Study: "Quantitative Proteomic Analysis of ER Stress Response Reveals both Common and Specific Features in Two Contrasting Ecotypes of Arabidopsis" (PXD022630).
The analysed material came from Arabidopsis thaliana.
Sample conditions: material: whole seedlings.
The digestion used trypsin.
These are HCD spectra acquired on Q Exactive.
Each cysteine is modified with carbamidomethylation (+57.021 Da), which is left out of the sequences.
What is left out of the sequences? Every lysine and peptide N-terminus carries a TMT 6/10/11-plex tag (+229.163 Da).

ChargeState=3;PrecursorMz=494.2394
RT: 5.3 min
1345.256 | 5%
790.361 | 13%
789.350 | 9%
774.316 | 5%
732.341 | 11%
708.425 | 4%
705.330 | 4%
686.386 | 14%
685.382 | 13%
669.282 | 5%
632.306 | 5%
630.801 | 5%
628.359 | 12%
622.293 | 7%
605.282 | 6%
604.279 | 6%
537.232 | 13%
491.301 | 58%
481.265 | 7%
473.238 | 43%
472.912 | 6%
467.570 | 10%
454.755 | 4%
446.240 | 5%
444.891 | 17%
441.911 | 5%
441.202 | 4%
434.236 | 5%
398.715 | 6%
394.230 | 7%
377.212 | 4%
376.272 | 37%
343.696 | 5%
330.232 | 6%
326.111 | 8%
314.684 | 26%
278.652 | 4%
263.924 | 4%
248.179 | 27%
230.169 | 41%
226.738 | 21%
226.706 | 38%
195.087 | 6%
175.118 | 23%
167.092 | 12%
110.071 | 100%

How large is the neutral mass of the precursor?
Subtract 1.00728 from the m/z and multiply the result by 3: 1479.696 Da.

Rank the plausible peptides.
M[+15.9949]CMQGHDK (0.99)

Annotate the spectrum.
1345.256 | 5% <none>
790.361 | 13% <none>
789.350 | 9% <b_5-CH4SO>
774.316 | 5% <none>
732.341 | 11% <b_4-CH4SO>
708.425 | 4% <none>
705.330 | 4% <none>
686.386 | 14% <none>
685.382 | 13% <y_4>
669.282 | 5% <none>
632.306 | 5% <none>
630.801 | 5% <none>
628.359 | 12% <y_3>
622.293 | 7% <none>
605.282 | 6% <none>
604.279 | 6% <b_3-CH4SO>
537.232 | 13% <b_2>
491.301 | 58% <y_2>
481.265 | 7% <none>
473.238 | 43% <b_2-CH4SO>
472.912 | 6% <prec-CH4SO 3+>
467.570 | 10% <none>
454.755 | 4% <none>
446.240 | 5% <none>
444.891 | 17% <none>
441.911 | 5% <none>
441.202 | 4% <none>
434.236 | 5% <none>
398.715 | 6% <y_5-NH3 2+>
394.230 | 7% <none>
377.212 | 4% <none>
376.272 | 37% <y_1>
343.696 | 5% <none>
330.232 | 6% <none>
326.111 | 8% <none>
314.684 | 26% <y_3 2+>
278.652 | 4% <none>
263.924 | 4% <none>
248.179 | 27% <none>
230.169 | 41% <cleaved tag>
226.738 | 21% <none>
226.706 | 38% <none>
195.087 | 6% <none>
175.118 | 23% <none>
167.092 | 12% <none>
110.071 | 100% <immonium H>

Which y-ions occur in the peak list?
y1, y2, y3 and y4.

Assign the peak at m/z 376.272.
The peak at m/z 376.272 is the ion y_1, which here means the last residue (K), charge 1+.

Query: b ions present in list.
b2.

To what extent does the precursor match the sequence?
Error -5.0 ppm vs. calculated m/z 494.2419.